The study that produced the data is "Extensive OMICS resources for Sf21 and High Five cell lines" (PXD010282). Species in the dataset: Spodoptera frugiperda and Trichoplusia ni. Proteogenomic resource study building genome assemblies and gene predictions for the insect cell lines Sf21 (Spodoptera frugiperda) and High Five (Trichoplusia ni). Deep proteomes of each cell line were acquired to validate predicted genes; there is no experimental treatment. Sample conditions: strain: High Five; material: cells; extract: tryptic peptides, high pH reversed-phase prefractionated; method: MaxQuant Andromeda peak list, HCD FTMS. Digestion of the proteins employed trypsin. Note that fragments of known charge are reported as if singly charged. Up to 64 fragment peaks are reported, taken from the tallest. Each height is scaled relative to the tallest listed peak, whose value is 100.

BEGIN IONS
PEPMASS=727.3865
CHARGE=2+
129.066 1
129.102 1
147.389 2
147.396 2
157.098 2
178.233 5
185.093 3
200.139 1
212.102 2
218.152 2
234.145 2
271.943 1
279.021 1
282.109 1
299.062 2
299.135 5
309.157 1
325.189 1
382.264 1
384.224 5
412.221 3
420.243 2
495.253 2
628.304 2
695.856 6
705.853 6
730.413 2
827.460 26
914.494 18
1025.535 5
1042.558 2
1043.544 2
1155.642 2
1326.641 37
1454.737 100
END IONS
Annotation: 129.102: y1-H2O | 157.098: a2 | 185.093: b2 | 234.145: y2 | 282.109: b3-NH3 | 299.135: b3 | 309.157: int(PPN) | 325.189: int(PNL) | 384.224: a4 | 412.221: b4 | 420.243: y4 | 730.413: y7 | 827.460: y8 | 914.494: y9 | 1025.535: y10-NH3 | 1042.558: y10 | 1155.642: y11
Best match: SPNLQSPPNVSVSK
Assignment confidence: very strong
Calculated monoisotopic mass: 1452.7573 Da | Mass error: +0.8 ppm | Explained intensity: 32% | Bonds covered: 8 of 13 | Measured neutral mass: 1452.758 Da